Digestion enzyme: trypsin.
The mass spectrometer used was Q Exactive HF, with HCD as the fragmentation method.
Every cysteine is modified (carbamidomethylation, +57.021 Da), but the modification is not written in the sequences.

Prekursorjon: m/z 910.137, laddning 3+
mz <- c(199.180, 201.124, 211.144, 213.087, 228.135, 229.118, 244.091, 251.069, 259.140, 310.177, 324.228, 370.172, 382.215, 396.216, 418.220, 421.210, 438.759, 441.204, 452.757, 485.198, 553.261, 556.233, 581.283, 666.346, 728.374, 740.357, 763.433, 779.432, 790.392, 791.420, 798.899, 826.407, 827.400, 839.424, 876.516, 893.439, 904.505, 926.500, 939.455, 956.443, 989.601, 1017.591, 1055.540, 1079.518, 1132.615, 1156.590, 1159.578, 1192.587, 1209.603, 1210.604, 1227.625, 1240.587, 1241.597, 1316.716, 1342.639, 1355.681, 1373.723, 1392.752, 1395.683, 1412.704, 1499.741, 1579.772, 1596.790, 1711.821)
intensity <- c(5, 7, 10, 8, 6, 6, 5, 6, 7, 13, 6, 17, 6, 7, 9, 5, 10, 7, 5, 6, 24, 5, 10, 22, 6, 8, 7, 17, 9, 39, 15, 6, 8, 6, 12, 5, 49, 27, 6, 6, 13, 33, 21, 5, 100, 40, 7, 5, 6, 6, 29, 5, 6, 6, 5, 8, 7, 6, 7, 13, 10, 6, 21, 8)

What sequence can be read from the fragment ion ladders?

Precursor m/z 910.137 at 3+ works out to 2727.389 Da neutral mass.

y series, read from the C-terminus, starting from water plus a proton (19.018):
y2 310.177: +291.159 = a gap (could be K + Y, in either order)
y4 553.261: +243.084 = a gap (could be D + Q, or E + N, or G + W, in either order)
y5 666.346: +113.085 = L/I
y6 779.432: +113.086 = L/I
y7 926.500: +147.068 = F
y8 1055.540: +129.040 = E
y9 1156.590: +101.050 = T
y10 1227.625: +71.035 = A
y11 1355.681: +128.056 = Q
y12 1412.704: +57.023 = G
y13 1499.741: +87.037 = S
y14 1596.790: +97.049 = P
y15 1711.821: +115.031 = D
The last y ion falls 1016.58 short of MH+, which corresponds to an unread stretch

b series, reading in from the N-terminus, initial value a proton (1.007):
b? 418.220: +417.213 = an unread stretch
b? 581.283: +163.063 = Y
b? 791.420: +210.137 = a gap (could be L/I + P, in either order)
b? 904.505: +113.085 = L/I
b? 1017.591: +113.086 = L/I
b? 1132.615: +115.024 = D
b? 1373.723: +241.108 = an unread stretch

So far the sequence reads [417.213]Y[210.137]LLDPSGQATEFLL[243.084][291.159], with masses in place of the unread parts. Each L may be isoleucine.

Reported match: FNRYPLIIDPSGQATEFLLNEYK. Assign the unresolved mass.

FNR weighs 417.212, for the gap of 417.213.
PL weighs 210.137, for the gap of 210.137.
NE weighs 243.086, for the gap of 243.084.
YK weighs 291.158, for the gap of 291.159.
The peptide's calculated mass is 2727.391 Da.

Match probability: 99%
Ion assignments: 201.124 internal ID-CO; 211.144 internal PL; 213.087 internal DP; 228.135 internal LN; 229.118 internal ID; 244.091 internal NE; 310.177 y2; 324.228 internal PLI; 370.172 internal PSGQ; 396.216 b6++; 418.220 b3; 421.210 y3-H2O; 452.757 b7++; 553.261 y4; 581.283 b4; 666.346 y5; 779.432 y6; 790.392 y14-NH3++; 791.420 b6; 798.899 y14++; 893.439 b16-NH3++; 904.505 b7; 926.500 y7; 989.601 a8; 1017.591 b8; 1055.540 y8; 1132.615 b9; 1156.590 y9; 1210.604 y10-NH3; 1227.625 y10; 1355.681 y11; 1373.723 b12; 1395.683 y12-NH3; 1412.704 y12; 1499.741 y13; 1579.772 y14-NH3; 1596.790 y14; 1711.821 y15